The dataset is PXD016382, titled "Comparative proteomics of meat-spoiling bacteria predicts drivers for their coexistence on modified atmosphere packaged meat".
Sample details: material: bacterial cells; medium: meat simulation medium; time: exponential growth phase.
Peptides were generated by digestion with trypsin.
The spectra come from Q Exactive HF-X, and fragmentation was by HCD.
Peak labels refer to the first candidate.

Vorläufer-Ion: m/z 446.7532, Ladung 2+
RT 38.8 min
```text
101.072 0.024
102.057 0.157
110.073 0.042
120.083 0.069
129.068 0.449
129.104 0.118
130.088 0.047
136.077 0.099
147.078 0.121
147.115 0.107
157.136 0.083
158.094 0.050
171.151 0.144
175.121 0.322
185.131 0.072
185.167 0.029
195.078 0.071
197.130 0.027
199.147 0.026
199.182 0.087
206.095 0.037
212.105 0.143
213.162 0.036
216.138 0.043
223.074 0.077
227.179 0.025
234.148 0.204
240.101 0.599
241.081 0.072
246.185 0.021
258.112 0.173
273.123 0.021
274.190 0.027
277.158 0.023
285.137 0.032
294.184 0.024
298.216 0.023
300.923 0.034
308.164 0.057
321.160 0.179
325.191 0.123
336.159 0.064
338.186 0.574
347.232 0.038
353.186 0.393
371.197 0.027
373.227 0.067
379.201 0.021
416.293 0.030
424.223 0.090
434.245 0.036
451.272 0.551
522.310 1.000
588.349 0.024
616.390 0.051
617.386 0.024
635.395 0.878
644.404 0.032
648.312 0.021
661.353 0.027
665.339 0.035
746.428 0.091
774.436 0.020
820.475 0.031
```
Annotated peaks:
y1 175.12
y2 338.19
y3 451.27
y4 522.31
y5 635.40
b2 258.11
b3 371.20
y1-NH3 158.09
y2-NH3 321.16
y3-NH3 434.25
y6-NH3 746.43
b2-H2O 240.10
b3-H2O 353.19
b4-H2O 424.22
a1 102.06
internal LA-CO 157.14
internal LA 185.13
internal IY 277.16
internal LAI 298.22
Imm-Q 101.07
Imm-Y 136.08
Likeliest peptide: EQLAIYR
Conf.: probable
Mods: none; Chemical formula: C40H65N11O12; Calculated monoisotopic mass: 891.4814 Da; Error: +11.7 ppm; Observed mass: 891.492 Da; Order taken from the database: E1-Q2